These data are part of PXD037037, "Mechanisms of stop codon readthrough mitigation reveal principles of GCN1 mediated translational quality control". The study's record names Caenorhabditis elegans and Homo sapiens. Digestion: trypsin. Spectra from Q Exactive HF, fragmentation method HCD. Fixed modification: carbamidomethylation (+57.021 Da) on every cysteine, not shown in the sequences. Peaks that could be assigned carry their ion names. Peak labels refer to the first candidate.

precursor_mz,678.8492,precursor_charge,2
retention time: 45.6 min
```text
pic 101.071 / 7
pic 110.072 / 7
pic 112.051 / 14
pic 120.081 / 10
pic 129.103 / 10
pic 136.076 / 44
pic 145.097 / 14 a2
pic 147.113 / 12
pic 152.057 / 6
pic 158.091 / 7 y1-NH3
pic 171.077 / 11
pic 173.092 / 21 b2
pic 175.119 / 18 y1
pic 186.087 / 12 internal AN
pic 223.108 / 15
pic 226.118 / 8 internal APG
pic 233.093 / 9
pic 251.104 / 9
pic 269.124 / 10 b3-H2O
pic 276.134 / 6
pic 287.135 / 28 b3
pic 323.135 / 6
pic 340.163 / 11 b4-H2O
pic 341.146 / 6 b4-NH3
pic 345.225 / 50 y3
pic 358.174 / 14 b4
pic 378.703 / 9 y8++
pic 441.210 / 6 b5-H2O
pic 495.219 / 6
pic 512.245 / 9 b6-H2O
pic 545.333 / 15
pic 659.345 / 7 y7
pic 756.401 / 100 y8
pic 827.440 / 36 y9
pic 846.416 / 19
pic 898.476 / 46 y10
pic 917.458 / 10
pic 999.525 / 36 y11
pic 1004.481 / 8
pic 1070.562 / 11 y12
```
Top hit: TANATAAPGAADGLR
ID confidence: very high, 99%
Mods: none
Formula: C55H93N19O21
Calculated mass: 1355.6793 Da
Error: +3.3 ppm
Backbone bonds with an ion: 9 of 14
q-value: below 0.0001
Source protein: GB1/RHD3-type G domain-containing protein (atln-1, Q9BMU4)
Residues: 556-570
Protein's organism: Caenorhabditis elegans
Order taken from the database: T1-A2, G9-D12, G13-L14